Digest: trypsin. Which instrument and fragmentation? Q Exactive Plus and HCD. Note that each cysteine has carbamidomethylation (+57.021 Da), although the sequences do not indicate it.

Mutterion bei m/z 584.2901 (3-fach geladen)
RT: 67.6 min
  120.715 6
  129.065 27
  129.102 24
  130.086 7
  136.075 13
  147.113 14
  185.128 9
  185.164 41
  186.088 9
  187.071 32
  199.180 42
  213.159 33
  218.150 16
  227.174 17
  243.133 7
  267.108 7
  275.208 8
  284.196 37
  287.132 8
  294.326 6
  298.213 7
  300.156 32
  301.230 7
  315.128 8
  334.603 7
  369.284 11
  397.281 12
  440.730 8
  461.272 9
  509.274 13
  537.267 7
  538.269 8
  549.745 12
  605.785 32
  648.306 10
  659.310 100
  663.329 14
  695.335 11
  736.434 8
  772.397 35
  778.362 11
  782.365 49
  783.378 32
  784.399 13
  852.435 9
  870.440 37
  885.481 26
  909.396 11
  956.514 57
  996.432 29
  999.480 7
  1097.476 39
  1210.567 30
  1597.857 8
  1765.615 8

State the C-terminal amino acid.
Residue: lysine (K).

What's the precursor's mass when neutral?
Neutral mass = 3 × (m/z − 1.00728) = 1749.848 Da.

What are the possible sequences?
1) GAGEILLTSMDSDGEKK - high

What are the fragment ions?
  147.113 y1
  275.208 y2
  461.272 y4
  663.329 y6
  778.362 y7
  909.396 y8
  996.432 y9
  1097.476 y10
  1210.567 y11
  605.785 y11²⁺
  129.065 b2
  186.088 b3
  315.128 b4
  129.102 y1-H2O
  130.086 y1-NH3
  300.156 int(GEI)
Probable co-eluting peptide: VLAIIPSNGER, charge 2, m/z 584.84; its peaks: b2 213.159, b3 284.196, b4 397.281, y6 659.310, y7 772.397, y8 885.481, y9 956.514